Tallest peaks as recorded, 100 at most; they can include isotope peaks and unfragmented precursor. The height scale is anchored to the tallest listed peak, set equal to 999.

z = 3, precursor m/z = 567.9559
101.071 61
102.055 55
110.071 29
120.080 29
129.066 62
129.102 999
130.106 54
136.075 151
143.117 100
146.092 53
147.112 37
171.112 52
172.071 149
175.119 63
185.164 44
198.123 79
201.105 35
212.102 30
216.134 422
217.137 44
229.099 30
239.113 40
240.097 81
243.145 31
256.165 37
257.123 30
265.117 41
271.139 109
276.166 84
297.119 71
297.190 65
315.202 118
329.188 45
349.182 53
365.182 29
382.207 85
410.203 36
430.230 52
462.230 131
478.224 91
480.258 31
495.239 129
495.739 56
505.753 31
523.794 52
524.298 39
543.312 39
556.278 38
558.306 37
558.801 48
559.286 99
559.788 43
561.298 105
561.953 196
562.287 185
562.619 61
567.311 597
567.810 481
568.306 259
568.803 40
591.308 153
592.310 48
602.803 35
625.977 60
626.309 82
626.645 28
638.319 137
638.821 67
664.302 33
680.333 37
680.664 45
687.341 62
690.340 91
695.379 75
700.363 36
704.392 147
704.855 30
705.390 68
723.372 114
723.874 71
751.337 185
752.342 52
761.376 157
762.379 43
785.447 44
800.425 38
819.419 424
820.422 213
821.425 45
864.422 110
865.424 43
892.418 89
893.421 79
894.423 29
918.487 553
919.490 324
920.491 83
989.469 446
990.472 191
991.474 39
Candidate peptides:
#1 QQGIASKPMAEVGETR (almost certain, 99%)
Theoretical neutral mass: 1700.8516 Da; Error: -3.3 ppm; Explained intensity: 29%; Precursor neutral mass: 1700.846 Da; Residues the ladder does not order: G3-I4, G13-E14
Explained peaks: 101.071 (a1); 102.055 (imm E); 175.119 (y1); 239.113 (b2-H2O); 240.097 (b2-NH3); 257.123 (b2); 276.166 (y2); 297.119 (b3-NH3); 410.203 (b4-NH3); 462.230 (y4); 480.258 (b5-H2O); 495.239 (y9++); 495.739 (y9++ 13C); 559.286 (y10++); 559.788 (y10++ 13C); 561.298 (y5); 561.953 (parent-H2O+++); 562.287 (parent-H2O+++ 13C); 562.619 (parent-H2O+++ 13C2); 602.803 (y11++); 638.319 (y12++); 638.821 (y12++ 13C); 690.340 (y6); 695.379 (b7-H2O); 723.372 (y14++); 723.874 (y14++ 13C); 761.376 (y7); 762.379 (y7 13C); 892.418 (y8); 893.421 (y8 13C); 894.423 (y8 13C2); 989.469 (y9); 990.472 (y9 13C); 991.474 (y9 13C2)
Further peaks fit a co-eluting peptide: SKVDLLESSR/2 at m/z 567.31, with 216.134 (b2); 315.202 (b3); 349.182 (y3); 430.230 (b4); 478.224 (y4); 543.312 (b5); 591.308 (y5); 704.392 (y6); 819.419 (y7); 918.487 (y8)

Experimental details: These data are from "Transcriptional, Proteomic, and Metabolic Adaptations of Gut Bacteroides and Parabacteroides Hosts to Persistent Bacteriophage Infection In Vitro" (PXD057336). Protease for the digest: trypsin. How were the spectra acquired? On Orbitrap Exploris 480, using HCD.